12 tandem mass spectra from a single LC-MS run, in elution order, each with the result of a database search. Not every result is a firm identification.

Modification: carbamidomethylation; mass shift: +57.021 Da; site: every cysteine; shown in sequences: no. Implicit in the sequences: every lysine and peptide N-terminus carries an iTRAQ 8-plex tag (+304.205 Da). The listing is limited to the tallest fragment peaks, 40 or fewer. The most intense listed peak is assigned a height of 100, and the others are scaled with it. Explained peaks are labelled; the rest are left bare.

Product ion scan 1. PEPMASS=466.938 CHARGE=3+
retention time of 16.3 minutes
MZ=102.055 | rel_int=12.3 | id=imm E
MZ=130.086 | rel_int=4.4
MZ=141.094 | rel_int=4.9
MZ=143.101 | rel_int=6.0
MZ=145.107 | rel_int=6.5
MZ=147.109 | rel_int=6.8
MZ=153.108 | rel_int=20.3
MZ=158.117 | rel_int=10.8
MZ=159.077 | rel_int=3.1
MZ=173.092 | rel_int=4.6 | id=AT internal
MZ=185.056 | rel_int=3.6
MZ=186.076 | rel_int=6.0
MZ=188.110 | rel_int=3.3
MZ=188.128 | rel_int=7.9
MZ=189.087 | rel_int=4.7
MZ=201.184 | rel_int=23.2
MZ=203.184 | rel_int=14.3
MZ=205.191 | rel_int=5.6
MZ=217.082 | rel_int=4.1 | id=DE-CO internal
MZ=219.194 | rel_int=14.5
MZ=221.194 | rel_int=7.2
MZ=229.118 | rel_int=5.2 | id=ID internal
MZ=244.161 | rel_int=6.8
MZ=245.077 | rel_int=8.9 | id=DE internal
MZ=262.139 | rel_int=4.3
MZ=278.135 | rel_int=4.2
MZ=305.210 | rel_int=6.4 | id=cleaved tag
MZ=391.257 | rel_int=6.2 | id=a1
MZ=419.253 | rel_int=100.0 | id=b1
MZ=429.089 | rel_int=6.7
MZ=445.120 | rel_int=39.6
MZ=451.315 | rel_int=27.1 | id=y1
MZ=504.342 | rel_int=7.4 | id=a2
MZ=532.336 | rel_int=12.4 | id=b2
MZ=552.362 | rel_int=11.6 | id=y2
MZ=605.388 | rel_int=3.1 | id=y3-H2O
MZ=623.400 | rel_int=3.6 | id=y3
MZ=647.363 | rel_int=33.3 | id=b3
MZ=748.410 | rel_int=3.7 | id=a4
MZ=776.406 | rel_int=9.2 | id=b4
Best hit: NIDEATK
Confidence: 0.99
Next best: nothing close

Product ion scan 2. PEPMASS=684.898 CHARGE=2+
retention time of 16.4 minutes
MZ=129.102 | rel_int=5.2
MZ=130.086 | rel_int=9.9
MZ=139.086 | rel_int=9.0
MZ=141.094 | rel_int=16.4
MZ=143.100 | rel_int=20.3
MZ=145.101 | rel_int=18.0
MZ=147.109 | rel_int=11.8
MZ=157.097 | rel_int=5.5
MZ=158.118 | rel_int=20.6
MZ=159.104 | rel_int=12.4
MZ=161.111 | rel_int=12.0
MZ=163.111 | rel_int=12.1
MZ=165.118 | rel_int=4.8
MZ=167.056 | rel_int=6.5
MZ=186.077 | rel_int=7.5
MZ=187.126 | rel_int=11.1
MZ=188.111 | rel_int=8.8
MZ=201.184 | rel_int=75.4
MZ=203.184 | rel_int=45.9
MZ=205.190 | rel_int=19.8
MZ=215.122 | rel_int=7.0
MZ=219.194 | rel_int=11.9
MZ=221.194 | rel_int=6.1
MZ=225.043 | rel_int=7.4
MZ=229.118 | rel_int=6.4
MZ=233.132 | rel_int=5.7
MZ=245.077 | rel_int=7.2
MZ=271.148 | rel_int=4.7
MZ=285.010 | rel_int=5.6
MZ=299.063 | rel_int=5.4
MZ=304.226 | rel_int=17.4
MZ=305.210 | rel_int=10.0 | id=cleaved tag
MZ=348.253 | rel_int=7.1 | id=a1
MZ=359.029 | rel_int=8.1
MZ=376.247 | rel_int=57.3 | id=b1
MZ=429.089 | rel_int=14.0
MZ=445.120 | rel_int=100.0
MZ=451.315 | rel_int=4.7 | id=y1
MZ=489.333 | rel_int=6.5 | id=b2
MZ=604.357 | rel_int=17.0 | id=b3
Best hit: ALDENAK
Confidence: 0.90
Next best: nothing close

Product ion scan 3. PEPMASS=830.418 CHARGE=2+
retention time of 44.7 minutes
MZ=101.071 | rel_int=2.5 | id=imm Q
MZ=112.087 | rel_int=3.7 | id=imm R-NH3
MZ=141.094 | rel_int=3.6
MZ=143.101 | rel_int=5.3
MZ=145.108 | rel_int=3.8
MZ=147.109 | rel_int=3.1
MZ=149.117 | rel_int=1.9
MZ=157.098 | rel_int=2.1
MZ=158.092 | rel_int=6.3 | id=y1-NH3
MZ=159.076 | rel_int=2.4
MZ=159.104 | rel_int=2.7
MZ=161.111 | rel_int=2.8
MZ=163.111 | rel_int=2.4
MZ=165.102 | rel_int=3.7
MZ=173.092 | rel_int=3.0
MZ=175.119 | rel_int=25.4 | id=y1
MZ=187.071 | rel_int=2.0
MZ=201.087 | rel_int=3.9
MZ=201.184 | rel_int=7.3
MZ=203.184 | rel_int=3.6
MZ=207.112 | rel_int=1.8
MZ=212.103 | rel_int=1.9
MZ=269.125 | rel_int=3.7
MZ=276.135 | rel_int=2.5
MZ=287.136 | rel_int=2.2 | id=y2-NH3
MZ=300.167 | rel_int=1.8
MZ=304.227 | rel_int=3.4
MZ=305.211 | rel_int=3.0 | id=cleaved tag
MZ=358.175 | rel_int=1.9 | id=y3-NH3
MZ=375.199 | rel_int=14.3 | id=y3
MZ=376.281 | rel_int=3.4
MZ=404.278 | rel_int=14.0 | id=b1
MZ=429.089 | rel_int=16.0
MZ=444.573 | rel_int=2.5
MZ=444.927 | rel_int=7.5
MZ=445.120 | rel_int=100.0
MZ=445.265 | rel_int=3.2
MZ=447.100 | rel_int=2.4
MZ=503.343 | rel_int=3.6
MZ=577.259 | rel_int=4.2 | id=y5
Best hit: VVFQM(ox)GTSDAER
Confidence: 0.90
Next best: nothing close

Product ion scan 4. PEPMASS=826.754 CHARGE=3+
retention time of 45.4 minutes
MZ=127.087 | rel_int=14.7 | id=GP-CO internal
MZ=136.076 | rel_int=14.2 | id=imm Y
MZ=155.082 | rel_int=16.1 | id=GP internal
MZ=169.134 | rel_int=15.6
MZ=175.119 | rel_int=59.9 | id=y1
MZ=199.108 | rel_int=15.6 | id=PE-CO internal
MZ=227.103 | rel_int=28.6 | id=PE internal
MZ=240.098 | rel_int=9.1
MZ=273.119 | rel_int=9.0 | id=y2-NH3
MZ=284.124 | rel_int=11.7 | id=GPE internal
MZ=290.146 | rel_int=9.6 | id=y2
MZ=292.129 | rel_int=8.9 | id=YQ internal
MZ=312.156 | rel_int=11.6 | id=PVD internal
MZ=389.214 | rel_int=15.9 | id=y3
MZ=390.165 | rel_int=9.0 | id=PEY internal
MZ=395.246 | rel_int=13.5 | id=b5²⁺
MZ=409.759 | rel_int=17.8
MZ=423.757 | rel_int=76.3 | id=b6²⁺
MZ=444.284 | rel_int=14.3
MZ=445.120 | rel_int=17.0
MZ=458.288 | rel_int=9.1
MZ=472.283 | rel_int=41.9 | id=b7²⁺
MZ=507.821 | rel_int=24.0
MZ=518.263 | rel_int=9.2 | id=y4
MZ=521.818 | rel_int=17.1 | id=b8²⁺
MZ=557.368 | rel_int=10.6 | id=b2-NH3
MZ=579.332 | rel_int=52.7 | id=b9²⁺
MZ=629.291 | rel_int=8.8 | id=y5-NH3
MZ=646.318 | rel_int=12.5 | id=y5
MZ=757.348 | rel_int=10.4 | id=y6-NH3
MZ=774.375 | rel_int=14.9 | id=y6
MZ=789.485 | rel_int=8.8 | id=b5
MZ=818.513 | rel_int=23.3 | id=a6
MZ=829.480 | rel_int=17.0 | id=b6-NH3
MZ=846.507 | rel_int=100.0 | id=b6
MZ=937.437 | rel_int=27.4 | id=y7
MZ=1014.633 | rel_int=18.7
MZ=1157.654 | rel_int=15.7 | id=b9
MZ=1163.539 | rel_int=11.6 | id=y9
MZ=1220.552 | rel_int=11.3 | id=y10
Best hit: RLASGGPVDTGPEYQQEVDR
Confidence: 0.99
Next best: nothing close

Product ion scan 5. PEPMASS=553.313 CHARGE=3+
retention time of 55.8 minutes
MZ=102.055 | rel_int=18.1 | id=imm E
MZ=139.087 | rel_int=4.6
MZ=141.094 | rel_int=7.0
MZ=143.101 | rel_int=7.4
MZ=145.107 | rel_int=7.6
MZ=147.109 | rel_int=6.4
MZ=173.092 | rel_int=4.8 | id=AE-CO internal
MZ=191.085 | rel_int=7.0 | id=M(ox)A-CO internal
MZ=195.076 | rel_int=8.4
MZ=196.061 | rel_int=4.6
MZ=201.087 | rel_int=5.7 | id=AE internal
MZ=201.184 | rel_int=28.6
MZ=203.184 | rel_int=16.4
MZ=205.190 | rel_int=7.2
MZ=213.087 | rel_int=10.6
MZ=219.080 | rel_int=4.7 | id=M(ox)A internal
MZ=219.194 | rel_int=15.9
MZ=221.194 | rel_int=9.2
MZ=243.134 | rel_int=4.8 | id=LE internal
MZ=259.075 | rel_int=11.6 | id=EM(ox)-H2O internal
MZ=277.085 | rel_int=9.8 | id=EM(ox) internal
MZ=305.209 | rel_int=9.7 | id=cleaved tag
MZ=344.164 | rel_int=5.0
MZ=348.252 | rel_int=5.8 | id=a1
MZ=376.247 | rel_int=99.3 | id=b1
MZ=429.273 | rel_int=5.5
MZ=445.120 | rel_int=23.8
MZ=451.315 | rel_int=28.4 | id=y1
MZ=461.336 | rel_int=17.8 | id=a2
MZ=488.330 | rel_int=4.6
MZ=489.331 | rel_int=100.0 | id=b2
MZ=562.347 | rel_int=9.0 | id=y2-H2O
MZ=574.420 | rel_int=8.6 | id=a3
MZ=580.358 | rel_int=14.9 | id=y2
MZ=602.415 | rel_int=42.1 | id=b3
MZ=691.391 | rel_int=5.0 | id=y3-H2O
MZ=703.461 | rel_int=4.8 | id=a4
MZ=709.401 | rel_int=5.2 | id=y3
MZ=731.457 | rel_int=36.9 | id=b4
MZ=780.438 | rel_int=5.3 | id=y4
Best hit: ALLEM(ox)AEEK
Confidence: 0.99
Next best: nothing close

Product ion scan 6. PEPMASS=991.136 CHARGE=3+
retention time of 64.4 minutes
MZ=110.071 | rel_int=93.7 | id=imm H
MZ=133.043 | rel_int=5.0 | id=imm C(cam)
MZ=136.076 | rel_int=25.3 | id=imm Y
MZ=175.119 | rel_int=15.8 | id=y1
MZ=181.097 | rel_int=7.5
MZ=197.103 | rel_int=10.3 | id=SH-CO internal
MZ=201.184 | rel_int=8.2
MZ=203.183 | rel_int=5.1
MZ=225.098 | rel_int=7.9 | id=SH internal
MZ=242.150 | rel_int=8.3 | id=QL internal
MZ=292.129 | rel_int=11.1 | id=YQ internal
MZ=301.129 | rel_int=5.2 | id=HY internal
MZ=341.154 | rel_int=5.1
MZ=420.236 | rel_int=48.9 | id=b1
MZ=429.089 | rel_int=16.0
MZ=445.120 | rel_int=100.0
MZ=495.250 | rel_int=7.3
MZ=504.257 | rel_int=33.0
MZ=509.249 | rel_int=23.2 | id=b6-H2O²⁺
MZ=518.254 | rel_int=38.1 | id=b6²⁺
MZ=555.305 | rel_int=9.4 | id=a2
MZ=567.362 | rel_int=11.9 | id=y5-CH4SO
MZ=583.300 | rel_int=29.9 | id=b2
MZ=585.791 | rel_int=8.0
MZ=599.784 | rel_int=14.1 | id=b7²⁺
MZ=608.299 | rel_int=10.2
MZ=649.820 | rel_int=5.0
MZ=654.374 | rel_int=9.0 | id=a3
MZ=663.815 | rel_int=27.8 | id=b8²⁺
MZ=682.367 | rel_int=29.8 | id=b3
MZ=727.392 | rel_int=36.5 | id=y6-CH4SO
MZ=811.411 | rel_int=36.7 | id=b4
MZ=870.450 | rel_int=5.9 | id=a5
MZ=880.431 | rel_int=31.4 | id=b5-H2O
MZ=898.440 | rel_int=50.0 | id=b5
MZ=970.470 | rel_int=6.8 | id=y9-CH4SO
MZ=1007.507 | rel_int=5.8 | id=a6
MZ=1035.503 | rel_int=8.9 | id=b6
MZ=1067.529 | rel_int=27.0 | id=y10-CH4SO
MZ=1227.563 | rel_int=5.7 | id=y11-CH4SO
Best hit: DYVESHYQLQLCPGADCPM(ox)VIR
Confidence: 0.90
Next best: nothing close

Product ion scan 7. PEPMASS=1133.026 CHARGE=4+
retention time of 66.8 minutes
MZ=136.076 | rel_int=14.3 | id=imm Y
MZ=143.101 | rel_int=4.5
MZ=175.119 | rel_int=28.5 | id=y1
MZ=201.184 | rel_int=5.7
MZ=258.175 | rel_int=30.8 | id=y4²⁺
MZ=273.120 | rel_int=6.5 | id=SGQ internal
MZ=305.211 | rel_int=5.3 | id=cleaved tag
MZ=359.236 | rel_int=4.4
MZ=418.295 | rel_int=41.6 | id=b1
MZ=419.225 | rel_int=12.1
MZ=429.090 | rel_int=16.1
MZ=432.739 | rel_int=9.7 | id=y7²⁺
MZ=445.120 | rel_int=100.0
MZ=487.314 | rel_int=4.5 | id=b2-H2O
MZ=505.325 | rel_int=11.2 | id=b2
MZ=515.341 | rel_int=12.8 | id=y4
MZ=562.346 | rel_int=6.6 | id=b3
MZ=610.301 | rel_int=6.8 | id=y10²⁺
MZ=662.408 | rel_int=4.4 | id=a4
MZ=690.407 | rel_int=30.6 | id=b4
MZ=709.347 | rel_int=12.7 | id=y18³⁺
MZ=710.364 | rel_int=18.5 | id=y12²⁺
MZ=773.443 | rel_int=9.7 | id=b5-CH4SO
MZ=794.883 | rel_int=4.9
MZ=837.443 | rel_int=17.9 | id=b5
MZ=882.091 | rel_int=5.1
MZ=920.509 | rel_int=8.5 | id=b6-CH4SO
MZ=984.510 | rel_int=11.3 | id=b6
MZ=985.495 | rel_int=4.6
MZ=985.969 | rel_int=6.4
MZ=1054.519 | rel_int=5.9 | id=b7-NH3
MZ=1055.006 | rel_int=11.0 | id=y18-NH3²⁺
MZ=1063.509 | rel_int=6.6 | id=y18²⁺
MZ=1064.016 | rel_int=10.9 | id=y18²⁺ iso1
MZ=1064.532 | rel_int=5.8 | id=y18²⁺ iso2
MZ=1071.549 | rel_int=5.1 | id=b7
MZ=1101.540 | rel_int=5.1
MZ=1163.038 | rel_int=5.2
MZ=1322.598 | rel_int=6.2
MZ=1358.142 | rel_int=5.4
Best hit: LSGQM(ox)FSTGSGNTYAYGVM(ox)DSGYRQDLSPEEAYDLARR
Confidence: 0.90
Next best: nothing close

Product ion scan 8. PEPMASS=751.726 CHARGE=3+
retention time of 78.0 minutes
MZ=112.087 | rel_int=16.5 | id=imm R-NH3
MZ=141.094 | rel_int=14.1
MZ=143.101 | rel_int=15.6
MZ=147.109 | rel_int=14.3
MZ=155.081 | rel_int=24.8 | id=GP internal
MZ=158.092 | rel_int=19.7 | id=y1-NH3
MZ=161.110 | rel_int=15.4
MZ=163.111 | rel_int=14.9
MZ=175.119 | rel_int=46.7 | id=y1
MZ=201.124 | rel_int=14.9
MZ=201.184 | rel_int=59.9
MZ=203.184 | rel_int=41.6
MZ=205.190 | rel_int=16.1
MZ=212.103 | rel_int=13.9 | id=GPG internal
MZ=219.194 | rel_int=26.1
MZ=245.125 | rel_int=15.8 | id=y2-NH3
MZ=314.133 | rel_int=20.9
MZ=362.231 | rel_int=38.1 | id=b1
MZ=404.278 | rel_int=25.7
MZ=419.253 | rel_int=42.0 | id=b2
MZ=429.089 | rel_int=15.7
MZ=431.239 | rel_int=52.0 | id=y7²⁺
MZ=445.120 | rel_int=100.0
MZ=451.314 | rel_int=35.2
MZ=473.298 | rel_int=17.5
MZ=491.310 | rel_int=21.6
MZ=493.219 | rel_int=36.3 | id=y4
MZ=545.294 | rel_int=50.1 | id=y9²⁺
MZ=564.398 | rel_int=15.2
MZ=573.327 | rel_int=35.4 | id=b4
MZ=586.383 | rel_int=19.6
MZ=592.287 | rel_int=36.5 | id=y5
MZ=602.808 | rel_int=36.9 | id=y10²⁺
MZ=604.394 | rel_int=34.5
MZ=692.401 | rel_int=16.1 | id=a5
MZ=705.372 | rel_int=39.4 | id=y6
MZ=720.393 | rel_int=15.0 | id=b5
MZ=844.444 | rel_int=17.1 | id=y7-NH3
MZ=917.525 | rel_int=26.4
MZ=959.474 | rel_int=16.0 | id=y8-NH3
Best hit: GGPGFTLDDLDRLVACSR
Confidence: 0.99
Next best: nothing close

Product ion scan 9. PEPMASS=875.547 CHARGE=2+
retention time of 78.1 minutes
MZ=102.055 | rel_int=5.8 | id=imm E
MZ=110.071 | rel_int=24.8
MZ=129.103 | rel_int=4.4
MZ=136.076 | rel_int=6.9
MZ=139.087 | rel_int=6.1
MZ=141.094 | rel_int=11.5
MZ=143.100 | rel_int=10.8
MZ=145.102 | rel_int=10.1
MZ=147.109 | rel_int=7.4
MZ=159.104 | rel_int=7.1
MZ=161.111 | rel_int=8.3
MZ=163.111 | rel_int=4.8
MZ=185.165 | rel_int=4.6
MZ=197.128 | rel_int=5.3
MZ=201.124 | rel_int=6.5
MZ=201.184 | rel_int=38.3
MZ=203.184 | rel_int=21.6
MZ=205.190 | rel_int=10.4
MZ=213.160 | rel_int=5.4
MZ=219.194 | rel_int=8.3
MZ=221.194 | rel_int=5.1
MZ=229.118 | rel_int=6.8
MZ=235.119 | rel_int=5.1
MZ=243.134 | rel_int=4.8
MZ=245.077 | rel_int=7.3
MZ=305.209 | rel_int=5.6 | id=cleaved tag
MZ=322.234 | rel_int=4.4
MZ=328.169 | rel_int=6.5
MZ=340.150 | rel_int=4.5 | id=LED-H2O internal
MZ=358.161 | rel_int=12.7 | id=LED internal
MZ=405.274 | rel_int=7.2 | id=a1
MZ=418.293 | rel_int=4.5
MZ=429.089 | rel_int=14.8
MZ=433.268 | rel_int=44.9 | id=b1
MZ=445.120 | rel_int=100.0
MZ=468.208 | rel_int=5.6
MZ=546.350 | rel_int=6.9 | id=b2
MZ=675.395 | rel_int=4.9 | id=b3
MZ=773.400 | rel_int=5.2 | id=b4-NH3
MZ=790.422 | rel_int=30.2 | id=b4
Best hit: QLEDILVLAK
Confidence: 0.90
Next best: nothing close

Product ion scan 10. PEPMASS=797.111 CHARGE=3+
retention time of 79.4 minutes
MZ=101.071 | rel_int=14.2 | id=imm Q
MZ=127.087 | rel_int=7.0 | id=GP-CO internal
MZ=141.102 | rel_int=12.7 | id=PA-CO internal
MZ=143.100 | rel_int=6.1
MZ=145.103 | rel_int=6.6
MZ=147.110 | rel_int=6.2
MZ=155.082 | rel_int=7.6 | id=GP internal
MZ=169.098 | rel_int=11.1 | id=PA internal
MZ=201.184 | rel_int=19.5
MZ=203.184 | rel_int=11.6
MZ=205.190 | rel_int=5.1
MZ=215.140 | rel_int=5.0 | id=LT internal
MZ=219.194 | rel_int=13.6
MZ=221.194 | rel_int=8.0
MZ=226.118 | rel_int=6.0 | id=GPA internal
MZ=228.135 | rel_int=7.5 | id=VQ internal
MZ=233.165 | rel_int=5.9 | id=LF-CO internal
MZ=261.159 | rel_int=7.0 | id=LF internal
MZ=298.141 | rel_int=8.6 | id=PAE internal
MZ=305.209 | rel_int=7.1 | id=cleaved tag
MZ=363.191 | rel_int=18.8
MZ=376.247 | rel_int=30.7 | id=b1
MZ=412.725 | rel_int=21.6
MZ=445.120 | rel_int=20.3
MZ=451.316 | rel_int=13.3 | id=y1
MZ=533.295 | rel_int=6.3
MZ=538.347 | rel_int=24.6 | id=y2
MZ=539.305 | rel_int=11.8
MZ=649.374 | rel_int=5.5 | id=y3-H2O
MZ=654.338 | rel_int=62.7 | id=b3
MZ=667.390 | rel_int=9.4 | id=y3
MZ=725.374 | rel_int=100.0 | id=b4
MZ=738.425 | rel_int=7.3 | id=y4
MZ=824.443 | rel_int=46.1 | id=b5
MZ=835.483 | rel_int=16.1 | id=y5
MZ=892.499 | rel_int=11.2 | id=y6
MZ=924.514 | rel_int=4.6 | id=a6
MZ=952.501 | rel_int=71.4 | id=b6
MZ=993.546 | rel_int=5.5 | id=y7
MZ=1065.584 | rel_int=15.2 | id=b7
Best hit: AYDAVQLFALTGPAESK
Confidence: 0.99
Next best: nothing close

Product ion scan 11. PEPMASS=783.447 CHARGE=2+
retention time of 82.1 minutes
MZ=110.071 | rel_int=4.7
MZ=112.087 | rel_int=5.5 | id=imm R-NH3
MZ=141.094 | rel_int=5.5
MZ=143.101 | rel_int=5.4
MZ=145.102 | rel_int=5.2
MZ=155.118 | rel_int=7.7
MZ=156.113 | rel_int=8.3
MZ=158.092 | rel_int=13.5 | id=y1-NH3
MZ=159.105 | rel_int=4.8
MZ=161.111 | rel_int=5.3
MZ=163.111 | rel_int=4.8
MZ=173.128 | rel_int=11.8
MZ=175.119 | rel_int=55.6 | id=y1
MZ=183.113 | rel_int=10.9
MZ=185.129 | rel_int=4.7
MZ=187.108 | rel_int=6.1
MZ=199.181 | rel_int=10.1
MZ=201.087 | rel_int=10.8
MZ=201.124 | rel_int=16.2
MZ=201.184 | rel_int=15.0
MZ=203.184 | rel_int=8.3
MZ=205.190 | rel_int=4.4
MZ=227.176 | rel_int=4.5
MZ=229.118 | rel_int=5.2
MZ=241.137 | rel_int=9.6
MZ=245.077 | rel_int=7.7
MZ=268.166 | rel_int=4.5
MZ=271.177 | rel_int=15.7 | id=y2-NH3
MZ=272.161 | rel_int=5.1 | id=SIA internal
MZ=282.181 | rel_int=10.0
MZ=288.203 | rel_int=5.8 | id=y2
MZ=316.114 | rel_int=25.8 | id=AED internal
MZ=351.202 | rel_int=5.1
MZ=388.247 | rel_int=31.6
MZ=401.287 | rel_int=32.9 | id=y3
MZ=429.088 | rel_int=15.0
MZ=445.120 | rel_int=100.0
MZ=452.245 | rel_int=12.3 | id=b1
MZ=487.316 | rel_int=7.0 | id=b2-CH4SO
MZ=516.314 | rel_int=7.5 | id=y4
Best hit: M(ox)VVSIAEDLLR
Confidence: 0.99
Next best: nothing close

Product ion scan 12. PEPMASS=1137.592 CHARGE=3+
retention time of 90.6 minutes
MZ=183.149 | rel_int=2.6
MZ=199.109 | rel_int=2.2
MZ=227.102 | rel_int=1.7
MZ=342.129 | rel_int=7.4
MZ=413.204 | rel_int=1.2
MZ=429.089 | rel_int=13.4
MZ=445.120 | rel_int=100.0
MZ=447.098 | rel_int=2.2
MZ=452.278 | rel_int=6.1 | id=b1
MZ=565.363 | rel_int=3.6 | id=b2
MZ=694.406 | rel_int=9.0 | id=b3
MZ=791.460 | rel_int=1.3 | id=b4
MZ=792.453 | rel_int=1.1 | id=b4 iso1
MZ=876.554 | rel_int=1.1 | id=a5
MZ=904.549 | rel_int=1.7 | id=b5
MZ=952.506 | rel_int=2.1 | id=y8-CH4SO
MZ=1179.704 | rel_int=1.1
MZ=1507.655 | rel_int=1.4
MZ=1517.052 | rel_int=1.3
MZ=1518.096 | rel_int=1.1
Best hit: FLEPIFQPTPEDVTISYLPLAHM(ox)FER
Confidence: 0.60
Next best: something unlisted - 0.40

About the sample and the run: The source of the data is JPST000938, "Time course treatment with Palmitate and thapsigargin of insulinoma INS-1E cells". The biological material was derived from Rattus rattus. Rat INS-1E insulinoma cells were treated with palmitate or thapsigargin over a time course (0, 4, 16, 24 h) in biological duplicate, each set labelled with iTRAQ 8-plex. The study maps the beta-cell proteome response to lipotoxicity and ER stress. Sample details: material: INS-1E insulinoma cells; strain: INS-1E. For digestion, trypsin was used. Acquisition: HCD on LTQ Orbitrap Velos.